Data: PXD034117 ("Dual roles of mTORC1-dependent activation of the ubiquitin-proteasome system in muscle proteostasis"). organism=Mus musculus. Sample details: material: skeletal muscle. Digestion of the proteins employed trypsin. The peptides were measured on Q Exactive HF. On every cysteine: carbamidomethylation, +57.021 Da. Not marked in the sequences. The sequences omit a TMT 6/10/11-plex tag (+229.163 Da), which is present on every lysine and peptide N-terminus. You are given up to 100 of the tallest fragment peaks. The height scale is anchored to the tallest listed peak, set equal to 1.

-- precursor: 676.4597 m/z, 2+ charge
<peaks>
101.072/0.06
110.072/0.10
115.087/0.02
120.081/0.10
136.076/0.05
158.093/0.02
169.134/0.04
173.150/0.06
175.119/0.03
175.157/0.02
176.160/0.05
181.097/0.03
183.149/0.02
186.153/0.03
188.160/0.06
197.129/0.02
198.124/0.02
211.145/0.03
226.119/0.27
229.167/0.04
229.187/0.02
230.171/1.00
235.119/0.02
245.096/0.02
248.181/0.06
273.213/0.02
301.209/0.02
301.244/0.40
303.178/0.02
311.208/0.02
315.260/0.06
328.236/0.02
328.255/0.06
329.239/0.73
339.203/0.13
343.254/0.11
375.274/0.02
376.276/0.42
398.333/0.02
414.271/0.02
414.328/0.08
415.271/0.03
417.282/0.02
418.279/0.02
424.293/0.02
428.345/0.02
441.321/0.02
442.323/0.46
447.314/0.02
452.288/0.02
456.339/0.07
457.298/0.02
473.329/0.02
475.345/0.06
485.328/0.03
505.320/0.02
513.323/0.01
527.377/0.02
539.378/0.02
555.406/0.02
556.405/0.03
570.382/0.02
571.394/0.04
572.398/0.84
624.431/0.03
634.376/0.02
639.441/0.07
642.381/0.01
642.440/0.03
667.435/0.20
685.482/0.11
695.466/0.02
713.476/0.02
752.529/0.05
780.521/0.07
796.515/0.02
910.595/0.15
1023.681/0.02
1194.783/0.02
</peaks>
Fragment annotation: 101.072 -> Imm-Q; 169.134 -> int PV-CO; 183.149 -> int LP-CO; 197.129 -> int PV; 198.124 -> int PQ-CO; 211.145 -> int LP; 226.119 -> int PQ; 230.171 -> cleaved tag; 301.244 -> a1; 329.239 -> b1; 339.203 -> int LPQ; 376.276 -> y1; 414.328 -> a2; 442.323 -> b2; 452.288 -> int LPQI; 475.345 -> y2; 539.378 -> b3; 572.398 -> y3; 639.441 -> a4; 667.435 -> b4; 685.482 -> y4; 752.529 -> a5; 780.521 -> b5; 796.515 -> y5-NH3; 910.595 -> y6; 1023.681 -> y7
Best candidate: VLPQIPVK (prob. 0.99)
Molecular formula: C59[13C]8H116N12[15N]2O14
Monoisotopic mass: 1350.9005 Da
Intensity explained: 75%
Cleavages seen: 7 of 7
Protein match: N-acetylglucosamine-6-phosphate deacetylase (Amdhd2, Q8JZV7)
Position in protein: 121-128
Protein's organism: Mus musculus
Observed mass: 1350.905 Da
Residues whose order the peaks leave open: none